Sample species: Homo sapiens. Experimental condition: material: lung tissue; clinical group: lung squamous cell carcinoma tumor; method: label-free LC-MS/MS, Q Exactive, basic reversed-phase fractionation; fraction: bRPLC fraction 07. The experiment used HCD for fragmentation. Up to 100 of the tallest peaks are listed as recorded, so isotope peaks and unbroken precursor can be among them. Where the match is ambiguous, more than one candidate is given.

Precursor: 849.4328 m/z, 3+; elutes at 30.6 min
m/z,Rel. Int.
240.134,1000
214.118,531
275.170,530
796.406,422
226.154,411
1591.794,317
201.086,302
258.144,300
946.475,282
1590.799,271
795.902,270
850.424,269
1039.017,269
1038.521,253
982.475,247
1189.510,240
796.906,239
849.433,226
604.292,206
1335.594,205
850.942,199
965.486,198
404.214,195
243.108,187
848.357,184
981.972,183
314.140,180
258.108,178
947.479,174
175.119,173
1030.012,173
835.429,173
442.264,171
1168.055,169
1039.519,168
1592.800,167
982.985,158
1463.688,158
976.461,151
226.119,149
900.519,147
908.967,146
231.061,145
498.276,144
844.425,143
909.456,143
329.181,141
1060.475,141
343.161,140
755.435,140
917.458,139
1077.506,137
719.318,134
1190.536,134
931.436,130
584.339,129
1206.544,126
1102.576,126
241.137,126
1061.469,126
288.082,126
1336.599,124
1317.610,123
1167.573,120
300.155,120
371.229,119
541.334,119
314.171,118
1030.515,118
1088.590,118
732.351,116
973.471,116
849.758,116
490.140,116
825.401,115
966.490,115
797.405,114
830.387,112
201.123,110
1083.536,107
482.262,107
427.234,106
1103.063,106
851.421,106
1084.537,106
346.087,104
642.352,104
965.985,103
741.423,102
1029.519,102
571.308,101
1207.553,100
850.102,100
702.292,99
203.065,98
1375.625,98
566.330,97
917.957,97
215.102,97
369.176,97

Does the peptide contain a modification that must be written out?
Yes, specifically carbamylation on the N-terminus.

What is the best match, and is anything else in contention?
[+43.0058]-VAEKLEALSVKEETKEDAEEKQ [near certain, 99%]

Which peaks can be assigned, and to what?
214.118 b2
258.144 y2-17
275.170 y2
314.171 internal LEA
329.181 internal AEK
343.161 b3
371.229 internal EKL
404.214 y3
442.264 internal AEKL
566.330 b5-18
584.339 b5
604.292 y5
702.292 y6-17
719.318 y6
732.351 y12(2+)
825.401 y14(2+)
849.433 prec(3+)
917.458 y16(2+)
917.957 y16(2+) isotope
973.471 y17-17(2+)
976.461 y8
981.972 y17(2+)
982.475 y17(2+) isotope
982.985 y17(2+) 2nd isotope
1029.519 y18-18(2+)
1030.012 y18-17(2+)
1030.515 y18-17(2+) isotope
1038.521 y18(2+)
1039.017 y18(2+) isotope
1039.519 y18(2+) 2nd isotope
1060.475 y9-17
1077.506 y9
1102.576 y19(2+)
1189.510 y10-17
1206.544 y10
1207.553 y10 isotope
1335.594 y11
1336.599 y11 isotope
1463.688 y12

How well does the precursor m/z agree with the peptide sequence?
+0.3 ppm, based on a calculated m/z of 849.4326.

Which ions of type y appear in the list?
y2, y3, y5, y6, y8, y9, y10, y11, y12, y14, y16, y17, y18 and y19.

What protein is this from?
Ran-specific GTPase-activating protein (RANBP1, P43487), residues 180 to 201.

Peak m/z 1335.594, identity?
Ion y11 is the peak at m/z 1335.594: the last 11 residues (EETKEDAEEKQ), charge 1+.